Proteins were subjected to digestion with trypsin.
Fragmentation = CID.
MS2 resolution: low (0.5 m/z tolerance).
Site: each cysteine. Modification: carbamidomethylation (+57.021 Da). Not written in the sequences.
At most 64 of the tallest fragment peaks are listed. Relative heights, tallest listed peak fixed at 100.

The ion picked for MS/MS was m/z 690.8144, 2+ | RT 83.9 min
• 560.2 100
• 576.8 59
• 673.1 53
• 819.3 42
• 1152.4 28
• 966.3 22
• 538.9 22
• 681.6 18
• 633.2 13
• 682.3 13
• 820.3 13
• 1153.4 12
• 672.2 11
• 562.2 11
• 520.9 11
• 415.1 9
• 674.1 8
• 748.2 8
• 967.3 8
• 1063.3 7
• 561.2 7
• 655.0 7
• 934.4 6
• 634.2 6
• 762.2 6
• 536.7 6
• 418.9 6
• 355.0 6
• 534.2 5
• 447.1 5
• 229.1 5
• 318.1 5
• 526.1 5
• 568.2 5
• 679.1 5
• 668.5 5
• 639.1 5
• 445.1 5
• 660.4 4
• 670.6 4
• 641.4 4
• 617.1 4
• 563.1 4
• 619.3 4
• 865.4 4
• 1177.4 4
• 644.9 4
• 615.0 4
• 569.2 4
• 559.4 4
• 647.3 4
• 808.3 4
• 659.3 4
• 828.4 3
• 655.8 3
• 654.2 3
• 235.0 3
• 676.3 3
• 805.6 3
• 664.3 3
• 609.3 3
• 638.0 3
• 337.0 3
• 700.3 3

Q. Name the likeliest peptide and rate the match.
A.
1. VEWFGEWENGK (prob. 99%)

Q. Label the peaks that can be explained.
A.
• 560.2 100 n/a
• 576.8 59 y9++
• 673.1 53 n/a
• 819.3 42 y7
• 1152.4 28 y9
• 966.3 22 y8
• 538.9 22 n/a
• 681.6 18 p-H2O++
• 633.2 13 y5
• 682.3 13 n/a
• 820.3 13 y7 13C
• 1153.4 12 y9 13C
• 672.2 11 n/a
• 562.2 11 b4
• 520.9 11 n/a
• 415.1 9 b3
• 674.1 8 n/a
• 748.2 8 b6
• 967.3 8 y8 13C
• 1063.3 7 b8
• 561.2 7 n/a
• 655.0 7 n/a
• 934.4 6 b7
• 634.2 6 y5 13C
• 762.2 6 y6
• 536.7 6 n/a
• 418.9 6 n/a
• 355.0 6 n/a
• 534.2 5 a4
• 447.1 5 y4
• 229.1 5 b2
• 318.1 5 y3
• 526.1 5 n/a
• 568.2 5 n/a
• 679.1 5 n/a
• 668.5 5 n/a
• 639.1 5 n/a
• 445.1 5 n/a
• 660.4 4 n/a
• 670.6 4 n/a
• 641.4 4 n/a
• 617.1 4 n/a
• 563.1 4 b4 13C
• 619.3 4 b5
• 865.4 4 n/a
• 1177.4 4 b9
• 644.9 4 n/a
• 615.0 4 n/a
• 569.2 4 n/a
• 559.4 4 n/a
• 647.3 4 n/a
• 808.3 4 n/a
• 659.3 4 n/a
• 828.4 3 n/a
• 655.8 3 n/a
• 654.2 3 n/a
• 235.0 3 n/a
• 676.3 3 n/a
• 805.6 3 n/a
• 664.3 3 n/a
• 609.3 3 n/a
• 638.0 3 n/a
• 337.0 3 n/a
• 700.3 3 n/a

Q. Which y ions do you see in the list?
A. y3, y4, y5, y6, y7, y8 and y9.

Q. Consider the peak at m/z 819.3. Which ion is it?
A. The annotation at m/z 819.3 is y7, which stands for the last 7 residues (GEWENGK), charge 1+.